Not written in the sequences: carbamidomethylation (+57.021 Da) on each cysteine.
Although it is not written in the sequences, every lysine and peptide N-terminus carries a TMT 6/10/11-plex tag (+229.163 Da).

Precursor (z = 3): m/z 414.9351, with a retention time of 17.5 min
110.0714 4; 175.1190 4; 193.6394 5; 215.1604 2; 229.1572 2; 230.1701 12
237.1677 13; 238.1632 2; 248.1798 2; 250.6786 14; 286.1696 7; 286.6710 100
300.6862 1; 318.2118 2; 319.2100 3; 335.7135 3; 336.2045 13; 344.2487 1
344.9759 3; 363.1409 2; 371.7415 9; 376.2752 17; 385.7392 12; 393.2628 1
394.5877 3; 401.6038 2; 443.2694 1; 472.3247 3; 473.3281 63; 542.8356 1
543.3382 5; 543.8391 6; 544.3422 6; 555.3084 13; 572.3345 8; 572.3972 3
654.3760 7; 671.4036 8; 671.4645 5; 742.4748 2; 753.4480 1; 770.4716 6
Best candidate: RADVVPK
ID confidence: 99%
Chemical formula: C50[13C]8H101N13[15N]2O14; Theoretical neutral mass: 1241.7862 Da; Bonds covered: 6 of 6; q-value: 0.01; Source protein: Peptidyl-prolyl cis-trans isomerase (F5ANJ0); Measured neutral mass: 1241.783 Da; Termini: one end was not made by the enzyme; Order taken from the database: none
Fragment annotation:
193.6394	b1^2
229.1572	b2^2
230.1701	tag ion
237.1677	y2^2
286.6710	b3^2
336.2045	b4^2
376.2752	y1
385.7392	b5^2
473.3281	y2
544.3422	a3
555.3084	b3-NH3
572.3345	b3
572.3972	y3
654.3760	b4-NH3
671.4036	b4
671.4645	y4
742.4748	a5
753.4480	b5-NH3
770.4716	b5

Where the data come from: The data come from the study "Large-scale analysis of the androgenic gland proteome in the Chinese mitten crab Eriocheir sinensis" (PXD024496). Species sampled: Eriocheir sinensis. Sample conditions: material: androgenic gland. The digest was prepared with trypsin. Recorded with HCD fragmentation (instrument: Q Exactive HF).